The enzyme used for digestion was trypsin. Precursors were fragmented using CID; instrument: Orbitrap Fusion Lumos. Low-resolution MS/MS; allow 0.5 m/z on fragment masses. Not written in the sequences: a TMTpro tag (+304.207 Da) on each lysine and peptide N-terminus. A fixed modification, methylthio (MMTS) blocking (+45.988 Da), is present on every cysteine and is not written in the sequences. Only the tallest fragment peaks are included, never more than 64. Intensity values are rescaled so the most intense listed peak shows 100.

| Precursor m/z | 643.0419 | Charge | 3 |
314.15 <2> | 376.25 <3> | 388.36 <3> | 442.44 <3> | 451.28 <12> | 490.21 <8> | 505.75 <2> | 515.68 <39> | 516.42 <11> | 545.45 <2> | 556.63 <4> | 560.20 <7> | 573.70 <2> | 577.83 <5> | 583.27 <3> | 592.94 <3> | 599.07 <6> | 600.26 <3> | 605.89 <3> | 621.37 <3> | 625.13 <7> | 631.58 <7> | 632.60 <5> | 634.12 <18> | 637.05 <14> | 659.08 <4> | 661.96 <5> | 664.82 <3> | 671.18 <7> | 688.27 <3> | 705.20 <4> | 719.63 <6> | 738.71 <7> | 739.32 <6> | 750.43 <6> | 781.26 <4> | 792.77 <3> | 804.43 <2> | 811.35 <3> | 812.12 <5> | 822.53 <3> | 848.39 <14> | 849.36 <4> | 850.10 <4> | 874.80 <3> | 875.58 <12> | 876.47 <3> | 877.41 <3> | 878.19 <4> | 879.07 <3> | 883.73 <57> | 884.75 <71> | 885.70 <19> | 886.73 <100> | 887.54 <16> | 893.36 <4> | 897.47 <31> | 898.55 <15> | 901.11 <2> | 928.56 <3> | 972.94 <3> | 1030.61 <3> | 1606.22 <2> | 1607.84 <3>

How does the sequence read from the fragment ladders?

The neutral mass calculated from the precursor m/z 643.0419 and charge 3+ is 1926.104 Da.

y ladder, starting at 19.018 for water plus a proton, read from the C-terminus:
y1 451.28: +432.26 = K(+304.21)
y2 883.73: +432.45 = K(+304.21)
y3 1030.61: +146.88 = F
Spacing between the final y ion and MH+: 896.50 = a gap (residues unknown)

b series, reading in from the N-terminus, initial value a proton (1.007):
b1 376.25: +375.24 = A with the terminal +304.21
b2 490.21: +113.96 = N
b ion 897.47: +407.26 = a gap (residues unknown)
The gap from the last b ion to the whole peptide (MH+, less water) is 1011.63, which corresponds to a gap (residues unknown)

Partial sequence: AN[407.26]FKK.

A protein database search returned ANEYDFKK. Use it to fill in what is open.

407.26: EYD, 407.133 by calculation
Calculated mass 1926.103 Da; observed 1926.104 Da.

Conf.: good
Peaks accounted for: b1 at 376.25, y2++ at 442.44, y1 at 451.28, b2 at 490.21, y3++ at 515.68, p-H2O+++ at 637.05, y6++ at 719.63, y2 at 883.73, b5 at 897.47, b5 isotope at 898.55, y3 at 1030.61